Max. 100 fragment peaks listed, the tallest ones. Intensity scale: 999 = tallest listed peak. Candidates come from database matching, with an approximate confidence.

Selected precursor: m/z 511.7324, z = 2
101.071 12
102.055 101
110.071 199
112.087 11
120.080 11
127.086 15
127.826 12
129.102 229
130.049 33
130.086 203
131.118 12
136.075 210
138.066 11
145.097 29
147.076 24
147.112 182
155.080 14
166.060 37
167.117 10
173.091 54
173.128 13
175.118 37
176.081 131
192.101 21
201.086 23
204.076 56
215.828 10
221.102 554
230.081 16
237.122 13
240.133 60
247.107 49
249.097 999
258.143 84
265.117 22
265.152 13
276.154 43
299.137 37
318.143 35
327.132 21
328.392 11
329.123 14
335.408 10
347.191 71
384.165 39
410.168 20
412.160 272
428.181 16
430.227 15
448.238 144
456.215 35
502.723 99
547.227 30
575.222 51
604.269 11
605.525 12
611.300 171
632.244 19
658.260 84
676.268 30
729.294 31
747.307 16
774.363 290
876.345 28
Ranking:
1. (pyro)-QHYYTAEK (secure, 99%)
Formula: C47H63N11O15 | Theoretical neutral mass: 1021.4505 Da | Precursor error: -0.3 ppm | Explained intensity: 88% | Backbone bonds with an ion: 7 of 7 | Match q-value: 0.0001
Peak identities:
249.097  b2
221.102  a2
774.363  y6
412.160  b3
129.102  y1-H2O
136.075  imm Y
130.086  y1-NH3
110.071  imm H
147.112  y1
611.300  y5
448.238  y4
102.055  imm E
502.723  p-H2O(2+)
258.143  y2-H2O
658.260  b5-H2O
347.191  y3
173.091  int. TA
575.222  b4
247.107  int. YT-H2O
276.154  y2
384.165  a3
299.137  int. YY-CO
456.215  y7(2+)
729.294  b6-H2O
676.268  b5
547.227  a4
145.097  int. TA-CO
876.345  b7
201.086  int. AE
265.117  int. YT
327.132  int. YY
410.168  int. YYT-H2O
428.181  int. YYT
747.307  b6
430.227  y4-H2O
155.080  int. TA-H2O
237.122  int. YT-CO
101.071  imm Q

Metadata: The material is from Brugia malayi. Enzyme used for proteolysis: trypsin. Tandem mass spectra were obtained on Q Exactive.